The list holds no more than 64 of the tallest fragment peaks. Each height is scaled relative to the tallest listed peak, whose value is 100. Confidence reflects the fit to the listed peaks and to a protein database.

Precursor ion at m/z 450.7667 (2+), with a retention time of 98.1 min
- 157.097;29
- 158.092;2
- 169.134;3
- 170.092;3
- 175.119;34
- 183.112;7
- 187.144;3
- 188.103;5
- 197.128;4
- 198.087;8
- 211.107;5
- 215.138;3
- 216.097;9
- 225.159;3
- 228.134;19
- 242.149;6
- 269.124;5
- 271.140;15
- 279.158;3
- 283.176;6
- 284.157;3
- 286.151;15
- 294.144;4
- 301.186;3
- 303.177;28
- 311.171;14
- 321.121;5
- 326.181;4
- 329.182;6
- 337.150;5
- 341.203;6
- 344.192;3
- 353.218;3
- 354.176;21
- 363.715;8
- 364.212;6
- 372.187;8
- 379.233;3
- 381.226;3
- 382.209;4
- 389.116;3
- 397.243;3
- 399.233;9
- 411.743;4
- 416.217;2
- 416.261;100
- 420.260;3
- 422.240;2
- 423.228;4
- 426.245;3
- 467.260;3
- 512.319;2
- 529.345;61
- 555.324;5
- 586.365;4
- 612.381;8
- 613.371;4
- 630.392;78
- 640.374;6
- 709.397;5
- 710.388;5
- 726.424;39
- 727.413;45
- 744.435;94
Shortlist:
#1 GVNKDVIR [more likely than not, 80%]
Observed mass: 899.519 Da
Explained peaks: 175.119 = y1, 630.392 = y5, 744.435 = y6, 157.097 = b2, 271.140 = b3, 399.233 = b4, 158.092 = y1-17, 612.381 = y5-18, 613.371 = y5-17, 727.413 = y6-17, 364.212 = y6-17^2, 381.226 = b4-18, 382.209 = b4-17

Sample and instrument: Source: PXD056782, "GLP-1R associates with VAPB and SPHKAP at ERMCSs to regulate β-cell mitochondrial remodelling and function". The sample was prepared from Rattus norvegicus. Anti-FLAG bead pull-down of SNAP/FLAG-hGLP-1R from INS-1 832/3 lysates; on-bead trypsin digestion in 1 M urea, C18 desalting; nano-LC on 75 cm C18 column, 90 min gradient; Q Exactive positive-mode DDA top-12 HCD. The sample: material: beta cell line (insulinoma cells); extract: anti-FLAG co-immunoprecipitate, on-bead tryptic digest. enzyme=trypsin. The spectra come from Q Exactive, and fragmentation was by HCD.